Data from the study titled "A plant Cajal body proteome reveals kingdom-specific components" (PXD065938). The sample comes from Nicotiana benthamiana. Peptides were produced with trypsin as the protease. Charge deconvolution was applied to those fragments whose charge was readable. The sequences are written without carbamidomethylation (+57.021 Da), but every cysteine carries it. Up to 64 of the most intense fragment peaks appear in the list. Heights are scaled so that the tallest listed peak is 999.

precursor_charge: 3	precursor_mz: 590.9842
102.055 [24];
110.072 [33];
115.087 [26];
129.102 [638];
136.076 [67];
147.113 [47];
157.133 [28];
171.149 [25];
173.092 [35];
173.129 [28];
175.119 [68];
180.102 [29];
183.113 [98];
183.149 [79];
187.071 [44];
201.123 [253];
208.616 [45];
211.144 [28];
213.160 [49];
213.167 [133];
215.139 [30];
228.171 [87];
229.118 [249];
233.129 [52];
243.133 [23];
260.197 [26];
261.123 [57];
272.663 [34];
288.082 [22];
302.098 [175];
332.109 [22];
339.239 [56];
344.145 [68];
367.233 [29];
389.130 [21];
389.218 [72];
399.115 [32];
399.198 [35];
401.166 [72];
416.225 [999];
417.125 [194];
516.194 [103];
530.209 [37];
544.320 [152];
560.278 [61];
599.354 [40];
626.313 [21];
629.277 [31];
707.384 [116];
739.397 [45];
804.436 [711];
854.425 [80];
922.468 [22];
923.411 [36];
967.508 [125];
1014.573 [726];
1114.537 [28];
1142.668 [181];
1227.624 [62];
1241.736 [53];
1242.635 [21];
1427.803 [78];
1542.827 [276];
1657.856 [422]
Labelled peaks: y1 = 175.119, y4 = 416.225, y4++ = 208.616, y5 = 544.320, y5++ = 272.663, y6 = 707.384, y7 = 804.436, y9 = 1014.573, y10 = 1142.668, y11 = 1241.736, y13 = 1427.803, y14 = 1542.827, y15 = 1657.856, b2 = 229.118, b3 = 344.145, b4 = 401.166, b5 = 530.209, b6 = 629.277, b8 = 854.425, b9 = 967.508, b11 = 1227.624, y4-NH3 = 399.198, a2 = 201.123, PI-CO internal = 183.149, GE internal = 187.071, PI internal = 211.144, VK internal = 228.171, PY-CO internal = 233.129, PY internal = 261.123, DDG internal = 288.082, DGE internal = 302.098, KPI internal = 339.239, PYK internal = 389.218, DDGE internal = 417.125, PIPYK internal = 599.354, immonium E = 102.055, immonium Y = 136.076
Best match: IDDGEVKPIPYKPGSR (confidence 0.99)
Mods: none
Theoretical neutral mass: 1769.9312 Da
Mass error: -0.2 ppm
Matched intensity: 78%
Backbone bonds with an ion: 13 of 15
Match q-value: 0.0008
Order not shown by the fragments: P13-S15